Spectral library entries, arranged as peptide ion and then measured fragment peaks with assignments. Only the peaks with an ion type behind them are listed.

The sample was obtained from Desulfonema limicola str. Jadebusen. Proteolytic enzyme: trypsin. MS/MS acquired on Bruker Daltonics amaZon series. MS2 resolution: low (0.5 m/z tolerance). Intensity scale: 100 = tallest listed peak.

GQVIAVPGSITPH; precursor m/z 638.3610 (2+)
156.10 5 y1
253.16 3 y2
285.16 6 b3
398.28 5 b4
452.22 7 b5-NH3
469.38 10 b5
496.41 8 y10²⁺
540.37 3 a6
545.99 8 y11²⁺
551.39 17 b6-NH3
568.46 70 b6
611.42 5 y6
629.43 31 precursor-H2O²⁺
705.42 4 b8-NH3
708.46 100 y7
807.59 11 y8
878.59 8 y9
922.58 20 b10
991.75 2 y10
1023.58 2 b11
Conf.: 0.99